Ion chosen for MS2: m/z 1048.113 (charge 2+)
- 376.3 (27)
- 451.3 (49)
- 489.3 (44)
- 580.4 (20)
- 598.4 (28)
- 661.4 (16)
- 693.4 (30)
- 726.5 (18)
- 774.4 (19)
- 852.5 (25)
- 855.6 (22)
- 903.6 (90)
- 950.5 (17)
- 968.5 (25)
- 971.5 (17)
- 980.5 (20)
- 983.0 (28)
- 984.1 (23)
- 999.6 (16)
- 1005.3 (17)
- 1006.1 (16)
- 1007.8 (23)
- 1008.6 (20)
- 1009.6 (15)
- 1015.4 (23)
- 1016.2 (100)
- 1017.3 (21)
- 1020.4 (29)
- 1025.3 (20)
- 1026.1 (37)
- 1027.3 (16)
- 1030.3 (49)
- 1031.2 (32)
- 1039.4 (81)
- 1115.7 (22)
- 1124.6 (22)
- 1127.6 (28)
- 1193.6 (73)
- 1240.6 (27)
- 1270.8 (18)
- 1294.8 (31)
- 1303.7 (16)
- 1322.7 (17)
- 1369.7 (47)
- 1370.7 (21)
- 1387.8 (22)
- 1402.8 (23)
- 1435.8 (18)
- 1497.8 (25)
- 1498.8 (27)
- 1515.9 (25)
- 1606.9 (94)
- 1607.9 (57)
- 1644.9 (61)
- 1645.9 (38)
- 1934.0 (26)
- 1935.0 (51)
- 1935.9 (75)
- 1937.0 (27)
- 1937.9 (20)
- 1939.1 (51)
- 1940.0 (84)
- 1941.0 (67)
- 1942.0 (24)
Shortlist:
1. [TMTpro]-ALPSQGLSSSAVLEK[TMTpro] 0.99
Formula: C80[13C]14H161N19[15N]4O29
Calculated monoisotopic mass: 2094.2182 Da
Intensity explained: 35%
Bond coverage: 9 of 14
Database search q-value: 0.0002
Protein: Sphingosine-1-phosphate lyase 1 (SGPL1, O95470)
Location: 115-129
Taxon: Homo sapiens
Precursor neutral mass: 2094.211 Da
Residues the ladder does not order: P3-Q5, G6-L7, S10-A11
Fragment annotation:
- y1, 451.3
- y2, 580.4
- y3, 693.4
- y6, 950.5
- y8, 1124.6
- y10, 1294.8
- y13, 1606.9
- b1, 376.3
- b2, 489.3
- b7, 971.5
- b11, 1303.7
- b12, 1402.8
- b13, 1515.9
- b14, 1644.9
- y4-H2O, 774.4
- b9-H2O, 1127.6
- b13-H2O, 1497.8
- b13-NH3, 1498.8
- parent-H2O^2, 1039.4
- y13 isotope, 1607.9
- b14 isotope, 1645.9

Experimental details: The sample was taken from Homo sapiens. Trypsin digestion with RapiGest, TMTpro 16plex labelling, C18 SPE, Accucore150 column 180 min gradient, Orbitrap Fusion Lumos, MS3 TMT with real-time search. The proteins were cleaved with trypsin. Fragmentation by CID; spectra measured on Orbitrap Fusion Lumos. Low-resolution MS/MS; allow 0.5 m/z on fragment masses.